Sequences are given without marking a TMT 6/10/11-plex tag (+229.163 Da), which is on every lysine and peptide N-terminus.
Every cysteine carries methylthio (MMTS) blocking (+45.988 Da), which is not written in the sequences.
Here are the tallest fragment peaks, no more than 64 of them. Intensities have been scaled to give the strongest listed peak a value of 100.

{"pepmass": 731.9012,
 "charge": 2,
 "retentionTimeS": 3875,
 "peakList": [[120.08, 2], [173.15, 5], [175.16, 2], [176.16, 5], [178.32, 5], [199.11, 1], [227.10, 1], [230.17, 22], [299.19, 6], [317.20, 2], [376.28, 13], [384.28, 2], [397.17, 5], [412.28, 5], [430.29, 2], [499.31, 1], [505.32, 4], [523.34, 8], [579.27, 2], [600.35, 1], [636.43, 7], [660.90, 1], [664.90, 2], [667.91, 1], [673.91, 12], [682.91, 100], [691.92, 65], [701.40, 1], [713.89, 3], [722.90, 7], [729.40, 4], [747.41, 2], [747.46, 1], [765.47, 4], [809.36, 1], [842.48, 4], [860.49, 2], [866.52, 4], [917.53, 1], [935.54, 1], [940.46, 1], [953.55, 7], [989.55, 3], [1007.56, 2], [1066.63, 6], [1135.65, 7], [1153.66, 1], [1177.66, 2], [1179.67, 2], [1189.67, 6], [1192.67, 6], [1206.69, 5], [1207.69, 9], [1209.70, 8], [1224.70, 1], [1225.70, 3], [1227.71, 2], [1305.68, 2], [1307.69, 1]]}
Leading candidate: S(+79.97)LSTELFK
Posterior probability: 50%
Lower-ranked matches: S(+79.97)LSTEIFK (prob. 50%)
Mass alone cannot separate the I and L versions.
Fragment annotation (first sequence): 120.08 = imm. F; 230.17 = tag ion; 376.28 = y1; 397.17 = b1; 412.28 = b2-H3PO4; 499.31 = b3-H3PO4; 523.34 = y2; 579.27 = b3-H2O; 600.35 = b4-H3PO4; 636.43 = y3; 682.91 = precursor-H3PO4++; 722.90 = precursor-H2O++; 729.40 = b5-H3PO4; 747.46 = y4-H2O; 765.47 = y4; 809.36 = b5-H2O; 842.48 = b6-H3PO4; 866.52 = y5; 935.54 = y6-H2O; 940.46 = b6; 953.55 = y6; 989.55 = b7-H3PO4; 1066.63 = y7

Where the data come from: The sample was taken from Mus musculus. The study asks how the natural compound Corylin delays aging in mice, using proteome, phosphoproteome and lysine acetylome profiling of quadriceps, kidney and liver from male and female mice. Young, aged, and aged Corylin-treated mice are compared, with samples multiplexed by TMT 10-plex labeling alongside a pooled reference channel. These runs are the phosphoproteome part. Sample conditions: strain: C57BL/6J; material: quadriceps muscle; extract: TiO2 phosphopeptide enrichment (acetyl-lysine flow-through); sex: female; mixed groups: young, aged, aged + Corylin, pooled reference. Cleavage enzyme: trypsin. These spectra were measured on Orbitrap Fusion Lumos.